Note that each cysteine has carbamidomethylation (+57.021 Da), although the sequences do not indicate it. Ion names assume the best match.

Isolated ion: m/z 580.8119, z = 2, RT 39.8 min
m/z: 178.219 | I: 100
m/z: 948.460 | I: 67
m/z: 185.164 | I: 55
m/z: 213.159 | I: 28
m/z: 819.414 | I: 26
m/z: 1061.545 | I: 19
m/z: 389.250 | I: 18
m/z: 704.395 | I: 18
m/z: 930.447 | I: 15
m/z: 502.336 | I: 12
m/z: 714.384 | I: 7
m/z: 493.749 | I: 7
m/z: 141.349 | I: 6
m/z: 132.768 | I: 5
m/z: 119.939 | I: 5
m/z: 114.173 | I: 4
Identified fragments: 185.164 = a2, 213.159 = b2, 389.250 = y2, 502.336 = y3, 704.395 = y5, 819.414 = y6, 930.447 = y7-H2O, 948.460 = y7, 1061.545 = y8
Rank 1: VLEDSDLK[+114.0429]K
Match confidence: 80%
Other contenders: VLEDSDLKK[+114.0429] (20%)
The fragments leave the site open.
Protein match: Endoplasmic reticulum chaperone BiP (HSPA5, P11021); Residues: 345-353; Taxon: Homo sapiens; Precursor neutral mass: 1159.609 Da

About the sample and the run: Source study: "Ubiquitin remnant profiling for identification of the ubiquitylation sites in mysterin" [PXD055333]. Taxon: Homo sapiens. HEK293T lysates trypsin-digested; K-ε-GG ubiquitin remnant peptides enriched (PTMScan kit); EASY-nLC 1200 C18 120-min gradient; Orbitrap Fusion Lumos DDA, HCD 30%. The sample: strain: HEK293T; material: cells; genotype: mysterin RING finger and ATPase mutant (H4014N/K2426A/K2775A) overexpression; extract: K-ε-GG ubiquitin remnant peptide enrichment. The proteins were cleaved with trypsin. Data were collected with HCD fragmentation on Orbitrap Fusion Lumos.